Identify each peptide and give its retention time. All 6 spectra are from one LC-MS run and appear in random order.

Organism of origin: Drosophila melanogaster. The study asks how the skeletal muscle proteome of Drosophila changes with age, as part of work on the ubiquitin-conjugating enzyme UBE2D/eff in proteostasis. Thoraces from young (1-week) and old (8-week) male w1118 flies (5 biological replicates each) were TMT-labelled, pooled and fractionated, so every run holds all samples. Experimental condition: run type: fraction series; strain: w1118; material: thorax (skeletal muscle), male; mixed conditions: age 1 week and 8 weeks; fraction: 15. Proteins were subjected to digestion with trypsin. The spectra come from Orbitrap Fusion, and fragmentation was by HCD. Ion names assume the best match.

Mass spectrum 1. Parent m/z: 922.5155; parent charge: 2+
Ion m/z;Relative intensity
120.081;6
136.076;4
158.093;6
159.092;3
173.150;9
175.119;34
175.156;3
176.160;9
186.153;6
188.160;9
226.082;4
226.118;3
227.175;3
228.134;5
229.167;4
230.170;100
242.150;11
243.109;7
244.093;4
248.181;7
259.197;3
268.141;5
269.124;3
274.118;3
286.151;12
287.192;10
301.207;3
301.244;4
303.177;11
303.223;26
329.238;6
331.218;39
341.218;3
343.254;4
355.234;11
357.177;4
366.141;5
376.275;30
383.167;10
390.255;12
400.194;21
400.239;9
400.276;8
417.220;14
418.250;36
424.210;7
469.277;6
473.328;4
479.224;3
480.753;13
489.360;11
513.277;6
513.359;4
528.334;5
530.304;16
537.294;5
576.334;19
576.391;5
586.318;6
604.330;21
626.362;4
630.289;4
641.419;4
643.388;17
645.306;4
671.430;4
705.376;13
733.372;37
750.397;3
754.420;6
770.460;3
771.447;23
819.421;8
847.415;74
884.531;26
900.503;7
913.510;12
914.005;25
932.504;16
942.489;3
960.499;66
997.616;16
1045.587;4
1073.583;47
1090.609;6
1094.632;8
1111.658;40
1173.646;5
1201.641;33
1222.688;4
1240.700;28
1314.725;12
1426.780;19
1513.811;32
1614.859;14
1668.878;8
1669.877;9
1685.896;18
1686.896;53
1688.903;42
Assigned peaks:
- 158.093: y1-NH3
- 159.092: Imm-W
- 175.119: y1
- 226.082: internal EN-H2O
- 227.175: internal LL
- 228.134: internal NL
- 230.170: whole tag
- 242.150: internal LQ
- 243.109: internal NQ
- 244.093: internal EN
- 274.118: internal SW
- 286.151: y2-NH3
- 303.177: y2
- 303.223: a1
- 331.218: b1
- 341.218: internal NLL
- 355.234: internal LLQ
- 357.177: internal ENL
- 390.255: a2
- 400.194: y3-NH3
- 400.239: b2-H2O
- 417.220: y3
- 418.250: b2
- 469.277: internal NLLQ
- 513.277: y4-NH3
- 530.304: y4
- 576.334: a3
- 586.318: b3-H2O
- 604.330: b3
- 626.362: y5-NH3
- 643.388: y5
- 705.376: y11-NH3^2+
- 733.372: b4
- 754.420: y6-NH3
- 771.447: y6
- 819.421: a5
- 847.415: b5
- 884.531: y7
- 913.510: precursor-H2O^2+
- 914.005: precursor-NH3^2+
- 932.504: a6
- 942.489: b6-H2O
- 960.499: b6
- 997.616: y8
- 1045.587: a7
- 1073.583: b7
- 1094.632: y9-NH3
- 1111.658: y9
- 1173.646: a8
- 1201.641: b8
- 1222.688: y10-H2O
- 1240.700: y10
- 1314.725: b9
- 1426.780: y11
- 1513.811: y12
Peptide call: (+229.16)-TSWENLLQLLNQR
How sure: confident, 99%
tR = 138.5 min

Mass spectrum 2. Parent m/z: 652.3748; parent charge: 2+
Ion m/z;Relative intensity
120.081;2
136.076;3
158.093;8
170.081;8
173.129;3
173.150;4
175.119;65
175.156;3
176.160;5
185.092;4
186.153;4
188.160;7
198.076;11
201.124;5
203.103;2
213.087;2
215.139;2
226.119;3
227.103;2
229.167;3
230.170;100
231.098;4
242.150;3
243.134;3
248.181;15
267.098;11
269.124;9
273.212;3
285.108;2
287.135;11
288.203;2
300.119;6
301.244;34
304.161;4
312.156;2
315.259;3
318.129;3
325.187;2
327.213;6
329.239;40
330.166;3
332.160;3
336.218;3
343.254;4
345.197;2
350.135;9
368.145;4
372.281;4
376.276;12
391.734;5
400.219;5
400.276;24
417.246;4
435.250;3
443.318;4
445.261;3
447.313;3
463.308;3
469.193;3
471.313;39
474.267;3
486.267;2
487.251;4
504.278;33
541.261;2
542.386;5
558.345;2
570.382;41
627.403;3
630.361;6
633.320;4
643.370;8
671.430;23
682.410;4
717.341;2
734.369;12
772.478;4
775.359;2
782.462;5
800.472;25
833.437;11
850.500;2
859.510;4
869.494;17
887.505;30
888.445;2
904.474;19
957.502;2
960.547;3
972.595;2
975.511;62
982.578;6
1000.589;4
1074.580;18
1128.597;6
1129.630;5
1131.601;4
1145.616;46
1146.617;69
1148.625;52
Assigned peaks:
- 158.093: y1-NH3
- 173.129: internal VT-CO
- 175.119: y1
- 201.124: internal VT
- 203.103: internal TE-CO
- 213.087: internal TE-H2O
- 215.139: internal LE-CO
- 230.170: whole tag
- 231.098: internal TE
- 242.150: internal AAV
- 243.134: internal LE
- 287.135: y2-NH3
- 300.119: internal TES-H2O
- 301.244: a1
- 304.161: y2
- 312.156: internal VTE-H2O
- 318.129: internal TES
- 329.239: b1
- 330.166: internal VTE
- 372.281: a2
- 400.219: y3-NH3
- 400.276: b2
- 417.246: y3
- 443.318: a3
- 471.313: b3
- 486.267: y4-H2O
- 487.251: y4-NH3
- 504.278: y4
- 542.386: a4
- 570.382: b4
- 633.320: y5
- 643.370: precursor-H2O^2+
- 671.430: b5
- 717.341: y6-NH3
- 734.369: y6
- 772.478: a6
- 782.462: b6-H2O
- 800.472: b6
- 833.437: y7
- 859.510: a7
- 869.494: b7-H2O
- 887.505: b7
- 904.474: y8
- 957.502: y9-H2O
- 972.595: a8
- 975.511: y9
- 982.578: b8-H2O
- 1000.589: b8
- 1129.630: b9
Peptide call: (+229.16)-VAAVTESLER
How sure: confident, 99%
tR = 51.4 min

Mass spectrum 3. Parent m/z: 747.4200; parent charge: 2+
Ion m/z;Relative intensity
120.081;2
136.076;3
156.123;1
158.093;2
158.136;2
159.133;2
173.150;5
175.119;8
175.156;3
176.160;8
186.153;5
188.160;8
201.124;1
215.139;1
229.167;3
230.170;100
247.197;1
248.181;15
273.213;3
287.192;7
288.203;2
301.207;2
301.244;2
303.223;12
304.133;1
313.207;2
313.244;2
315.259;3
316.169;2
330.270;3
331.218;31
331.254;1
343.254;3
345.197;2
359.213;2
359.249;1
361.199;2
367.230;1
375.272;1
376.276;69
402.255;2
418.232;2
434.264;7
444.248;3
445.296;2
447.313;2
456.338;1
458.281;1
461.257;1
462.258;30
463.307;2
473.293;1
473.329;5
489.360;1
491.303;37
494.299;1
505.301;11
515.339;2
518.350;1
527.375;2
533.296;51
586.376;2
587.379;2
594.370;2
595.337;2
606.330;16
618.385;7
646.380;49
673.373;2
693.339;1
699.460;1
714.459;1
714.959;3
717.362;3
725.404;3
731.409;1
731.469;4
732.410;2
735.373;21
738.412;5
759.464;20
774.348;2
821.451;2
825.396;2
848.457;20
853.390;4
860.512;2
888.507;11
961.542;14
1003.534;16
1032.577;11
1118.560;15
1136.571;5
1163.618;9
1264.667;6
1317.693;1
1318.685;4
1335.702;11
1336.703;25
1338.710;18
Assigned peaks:
- 230.170: whole tag
- 303.223: a1
- 316.169: internal MAL
- 331.218: b1
- 359.249: y1-NH3
- 376.276: y1
- 434.264: a2
- 444.248: b2-H2O
- 462.258: b2
- 473.293: y2-H2O
- 491.303: y2
- 505.301: a3
- 533.296: b3
- 606.330: y3
- 618.385: a4
- 646.380: b4
- 717.362: y4-H2O
- 731.469: a5
- 735.373: y4
- 738.412: precursor-H2O^2+
- 759.464: b5
- 848.457: y5
- 860.512: a6
- 888.507: b6
- 961.542: y6
- 1003.534: b7
- 1032.577: y7
- 1118.560: b8
- 1163.618: y8
Peptide call: (+229.16)-TMALIEDDK(+229.16)
How sure: confident, 99%
tR = 63.9 min

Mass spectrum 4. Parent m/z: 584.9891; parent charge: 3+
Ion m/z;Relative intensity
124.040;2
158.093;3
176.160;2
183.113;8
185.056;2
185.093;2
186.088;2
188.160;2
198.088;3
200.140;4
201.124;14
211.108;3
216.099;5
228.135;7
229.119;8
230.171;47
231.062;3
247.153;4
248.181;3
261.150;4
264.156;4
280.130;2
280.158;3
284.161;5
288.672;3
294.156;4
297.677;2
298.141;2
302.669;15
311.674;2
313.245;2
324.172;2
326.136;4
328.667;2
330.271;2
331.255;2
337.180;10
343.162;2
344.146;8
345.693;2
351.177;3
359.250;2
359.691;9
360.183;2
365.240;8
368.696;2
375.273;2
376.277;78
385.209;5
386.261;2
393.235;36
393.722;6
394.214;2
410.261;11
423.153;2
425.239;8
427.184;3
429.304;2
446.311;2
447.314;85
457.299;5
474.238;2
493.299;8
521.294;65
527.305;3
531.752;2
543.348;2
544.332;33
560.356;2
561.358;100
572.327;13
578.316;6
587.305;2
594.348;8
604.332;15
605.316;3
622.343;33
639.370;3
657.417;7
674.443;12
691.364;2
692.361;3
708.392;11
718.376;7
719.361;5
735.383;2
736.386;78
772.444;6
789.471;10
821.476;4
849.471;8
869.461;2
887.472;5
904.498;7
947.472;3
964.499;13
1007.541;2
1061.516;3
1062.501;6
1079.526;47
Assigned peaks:
- 158.093: internal NA-CO
- 186.088: internal NA
- 198.088: internal TN-H2O
- 200.140: internal NL-CO
- 201.124: internal LD-CO
- 216.099: internal TN
- 228.135: internal NL
- 229.119: internal LD
- 230.171: whole tag
- 231.062: internal DD
- 343.162: internal NLD
- 344.146: internal LDD
- 359.250: y1-NH3
- 365.240: a1
- 376.277: y1
- 393.235: b1
- 429.304: y2-H2O
- 447.314: y2
- 493.299: a2
- 521.294: b2
- 543.348: y3-H2O
- 544.332: y3-NH3
- 561.358: y3
- 594.348: a3
- 604.332: b3-H2O
- 605.316: b3-NH3
- 622.343: b3
- 657.417: y4-NH3
- 674.443: y4
- 708.392: a4
- 718.376: b4-H2O
- 719.361: b4-NH3
- 736.386: b4
- 772.444: y5-NH3
- 789.471: y5
- 821.476: a5
- 849.471: b5
- 887.472: y6-NH3
- 904.498: y6
- 947.472: b6-NH3
- 964.499: b6
- 1061.516: b7-H2O
- 1062.501: b7-NH3
- 1079.526: b7
Peptide call: (+229.16)-YQTNLDDLNAK(+229.16)
How sure: confident, 99%
tR = 53.4 min

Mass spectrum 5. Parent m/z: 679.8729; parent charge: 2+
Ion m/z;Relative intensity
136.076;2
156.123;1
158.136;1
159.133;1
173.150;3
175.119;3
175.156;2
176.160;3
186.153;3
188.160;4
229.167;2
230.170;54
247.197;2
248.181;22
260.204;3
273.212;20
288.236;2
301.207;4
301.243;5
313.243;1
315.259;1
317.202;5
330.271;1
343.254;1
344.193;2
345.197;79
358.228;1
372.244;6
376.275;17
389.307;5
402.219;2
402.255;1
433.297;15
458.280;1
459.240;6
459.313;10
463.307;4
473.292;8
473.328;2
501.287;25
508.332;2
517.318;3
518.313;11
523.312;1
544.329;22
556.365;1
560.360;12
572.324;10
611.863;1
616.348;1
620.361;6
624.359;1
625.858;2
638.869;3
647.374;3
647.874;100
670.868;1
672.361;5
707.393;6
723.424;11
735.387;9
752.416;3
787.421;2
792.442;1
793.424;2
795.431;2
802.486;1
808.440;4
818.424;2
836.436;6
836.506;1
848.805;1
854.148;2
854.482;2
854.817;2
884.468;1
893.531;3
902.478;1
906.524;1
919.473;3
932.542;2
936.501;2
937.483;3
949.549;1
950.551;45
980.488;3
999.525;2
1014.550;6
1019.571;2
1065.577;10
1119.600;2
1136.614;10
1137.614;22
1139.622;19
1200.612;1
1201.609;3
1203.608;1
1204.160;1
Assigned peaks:
- 136.076: Imm-Y
- 230.170: whole tag
- 317.202: a1
- 345.197: b1
- 376.275: y1
- 402.219: b2
- 459.240: b3
- 459.313: y2-CH4SO
- 523.312: y2
- 544.329: a4
- 560.360: y3-CH4SO
- 572.324: b4
- 624.359: y3
- 647.874: precursor-CH4SO^2+
- 670.868: precursor-H2O^2+
- 707.393: a5
- 723.424: y4-CH4SO
- 735.387: b5
- 787.421: y4
- 808.440: a6
- 818.424: b6-H2O
- 836.436: b6
- 836.506: y5-CH4SO
- 893.531: y6-CH4SO
- 919.473: b7-CH4SO
- 950.551: y7-CH4SO
- 1014.550: y7
Peptide call: (+229.16)-DGGIYTM(+15.99)K(+229.16)
How sure: confident, 99%
tR = 36.8 min

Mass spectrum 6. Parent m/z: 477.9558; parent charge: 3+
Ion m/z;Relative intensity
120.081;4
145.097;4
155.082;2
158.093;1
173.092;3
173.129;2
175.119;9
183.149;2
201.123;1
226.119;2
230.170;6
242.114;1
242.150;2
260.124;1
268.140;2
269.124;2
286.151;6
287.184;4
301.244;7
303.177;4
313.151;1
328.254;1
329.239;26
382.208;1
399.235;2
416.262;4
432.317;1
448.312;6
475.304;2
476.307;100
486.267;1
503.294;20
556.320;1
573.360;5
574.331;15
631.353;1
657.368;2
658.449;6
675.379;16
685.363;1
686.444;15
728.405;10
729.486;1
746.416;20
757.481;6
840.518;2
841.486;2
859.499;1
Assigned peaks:
- 120.081: Imm-F
- 145.097: internal AT-CO
- 155.082: internal AT-H2O
- 158.093: y1-NH3
- 173.092: internal AT
- 173.129: internal SL-CO
- 175.119: y1
- 201.123: internal SL
- 230.170: whole tag
- 242.114: internal TAS-H2O
- 242.150: internal LQ
- 260.124: internal TAS
- 286.151: y2-NH3
- 301.244: a1
- 303.177: y2
- 329.239: b1
- 399.235: y3-NH3
- 416.262: y3
- 448.312: a2
- 476.307: b2
- 486.267: y4-NH3
- 503.294: y4
- 556.320: y5-H2O
- 573.360: b3
- 574.331: y5
- 657.368: y6-H2O
- 658.449: a4
- 675.379: y6
- 686.444: b4
- 728.405: y7-H2O
- 729.486: a5
- 746.416: y7
- 757.481: b5
- 840.518: b6-H2O
- 841.486: y8-H2O
- 859.499: y8
Peptide call: (+229.16)-VFPIATASLQR
How sure: confident, 99%
tR = 79.6 min